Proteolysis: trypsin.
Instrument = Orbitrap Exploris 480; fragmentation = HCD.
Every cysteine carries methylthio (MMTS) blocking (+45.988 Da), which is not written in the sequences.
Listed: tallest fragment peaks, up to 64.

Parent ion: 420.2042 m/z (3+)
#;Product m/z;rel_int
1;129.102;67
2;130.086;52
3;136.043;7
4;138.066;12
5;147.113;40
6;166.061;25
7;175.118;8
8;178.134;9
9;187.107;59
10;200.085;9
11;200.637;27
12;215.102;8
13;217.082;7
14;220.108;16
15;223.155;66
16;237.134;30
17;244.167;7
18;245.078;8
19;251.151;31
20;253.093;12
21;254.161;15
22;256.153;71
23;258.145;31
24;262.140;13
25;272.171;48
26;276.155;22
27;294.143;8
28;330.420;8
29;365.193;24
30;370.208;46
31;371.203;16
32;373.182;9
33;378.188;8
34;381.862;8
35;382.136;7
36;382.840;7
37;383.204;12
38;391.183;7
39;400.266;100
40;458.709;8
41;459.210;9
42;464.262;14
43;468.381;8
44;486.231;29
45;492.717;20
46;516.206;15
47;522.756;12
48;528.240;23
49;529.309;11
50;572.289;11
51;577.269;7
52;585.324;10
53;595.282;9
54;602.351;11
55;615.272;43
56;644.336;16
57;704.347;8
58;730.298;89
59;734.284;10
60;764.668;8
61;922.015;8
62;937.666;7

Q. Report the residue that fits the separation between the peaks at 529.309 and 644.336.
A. Observed difference: 115.027. Matching residue: aspartate (D). Residue mass: 115.027.

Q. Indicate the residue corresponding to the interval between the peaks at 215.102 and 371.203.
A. With a residue mass of 156.101, arginine (R) matches the gap of 156.101.

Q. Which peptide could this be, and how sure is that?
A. DVRDEDEPRK
Probability: 0.99
Lower-ranked matches: nothing close

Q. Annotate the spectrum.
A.
  147.113 y1
  400.266 y3
  200.637 y3^2
  529.309 y4
  644.336 y5
  522.756 y8^2
  572.289 y9^2
  381.862 y9^3
  215.102 b2
  371.203 b3
  486.231 b4
  615.272 b5
  730.298 b6
  129.102 y1-H2O
  130.086 y1-NH3
  256.153 y4-H2O^2
  378.188 y6-H2O^2
  187.107 a2
  217.082 internal-DE-CO
  245.078 internal-DE
  254.161 internal-PR
  365.193 internal-EPR-H2O
  383.204 internal-EPR
  516.206 internal-RDED